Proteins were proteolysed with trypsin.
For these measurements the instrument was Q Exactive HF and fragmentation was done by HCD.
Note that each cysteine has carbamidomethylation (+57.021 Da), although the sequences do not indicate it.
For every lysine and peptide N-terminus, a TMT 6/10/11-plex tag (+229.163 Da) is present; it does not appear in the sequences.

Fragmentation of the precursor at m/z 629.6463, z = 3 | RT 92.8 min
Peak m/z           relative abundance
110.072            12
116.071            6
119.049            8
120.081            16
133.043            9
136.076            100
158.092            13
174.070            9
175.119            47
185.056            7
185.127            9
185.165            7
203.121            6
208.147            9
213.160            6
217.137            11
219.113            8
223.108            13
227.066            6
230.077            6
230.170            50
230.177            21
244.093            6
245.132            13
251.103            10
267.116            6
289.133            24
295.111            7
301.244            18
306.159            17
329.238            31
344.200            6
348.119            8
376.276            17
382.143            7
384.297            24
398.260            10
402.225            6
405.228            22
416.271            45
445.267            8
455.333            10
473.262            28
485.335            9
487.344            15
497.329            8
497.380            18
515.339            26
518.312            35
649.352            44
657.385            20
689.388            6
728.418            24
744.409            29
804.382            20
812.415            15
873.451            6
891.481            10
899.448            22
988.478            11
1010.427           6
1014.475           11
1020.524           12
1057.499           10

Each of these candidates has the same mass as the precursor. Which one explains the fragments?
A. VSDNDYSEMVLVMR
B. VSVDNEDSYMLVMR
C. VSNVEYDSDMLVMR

B, i.e. VSVDNEDSYMLVMR. b and y ion matches: 7 for A, 14 for B and 8 for C.

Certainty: 0.99
Peak annotations: 175.119 y1 +R, 306.159 y2 +M, 405.228 y3 +V, 518.312 y4 +L, 649.352 y5 +M, 812.415 y6 +Y, 899.448 y7 +S, 1014.475 y8 +D, 329.238 b1 +V, 416.271 b2 +S, 515.339 b3 +V, 744.409 b5 +DN, 873.451 b6 +E, 988.478 b7 +D, 158.092 y1-NH3, 289.133 y2-NH3, 398.260 b2-H2O, 497.329 b3-H2O, 1057.499 b8-H2O, 301.244 a1, 487.344 a3, 185.165 int LV-CO, 213.160 int LV, 217.137 int ML-CO, 223.108 int SY-CO, 230.077 int DN, 244.093 int NE, 245.132 int ML, 251.103 int SY, 267.116 int YM-CO, 295.111 int YM, 344.200 int MLV, 382.143 int SYM, 136.076 imm(Y), 230.170 tag ion